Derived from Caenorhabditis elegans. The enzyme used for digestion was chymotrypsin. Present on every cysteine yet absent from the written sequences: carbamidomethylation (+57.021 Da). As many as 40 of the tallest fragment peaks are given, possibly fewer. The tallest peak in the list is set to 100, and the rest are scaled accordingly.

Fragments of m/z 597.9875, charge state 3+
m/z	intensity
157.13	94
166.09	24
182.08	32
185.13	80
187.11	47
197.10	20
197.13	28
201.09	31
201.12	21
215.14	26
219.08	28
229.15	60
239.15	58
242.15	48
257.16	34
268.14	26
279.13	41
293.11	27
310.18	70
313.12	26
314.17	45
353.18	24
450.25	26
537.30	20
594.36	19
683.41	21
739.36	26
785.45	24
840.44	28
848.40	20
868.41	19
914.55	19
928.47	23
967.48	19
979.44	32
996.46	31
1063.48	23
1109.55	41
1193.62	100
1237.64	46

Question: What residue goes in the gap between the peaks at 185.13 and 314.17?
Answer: Delta = 129.04; match: glutamate (E) (residue mass 129.04).

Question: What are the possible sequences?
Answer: IAEIQKIQESDVQKY (confident)

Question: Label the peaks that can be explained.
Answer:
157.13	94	a2+
166.09	24	none
182.08	32	y1+
185.13	80	b2+
187.11	47	none
197.10	20	none
197.13	28	none
201.09	31	none
201.12	21	none
215.14	26	none
219.08	28	none
229.15	60	none
239.15	58	none
242.15	48	none
257.16	34	none
268.14	26	none
279.13	41	none
293.11	27	none
310.18	70	y2+
313.12	26	none
314.17	45	b3+
353.18	24	none
450.25	26	none
537.30	20	y4+
594.36	19	none
683.41	21	b6+
739.36	26	y6+
785.45	24	none
840.44	28	none
848.40	20	none
868.41	19	y7+
914.55	19	none
928.47	23	none
967.48	19	none
979.44	32	y8-NH3+
996.46	31	y8+
1063.48	23	none
1109.55	41	y9+
1193.62	100	none
1237.64	46	y10+

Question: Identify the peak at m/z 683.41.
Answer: m/z 683.41 is b6+: the first 6 residues (IAEIQK), charge 1+.

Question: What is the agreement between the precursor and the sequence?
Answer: Calculation gives m/z 597.9878, hence an error of -0.4 ppm.

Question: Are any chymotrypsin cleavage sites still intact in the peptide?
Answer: Count: 0.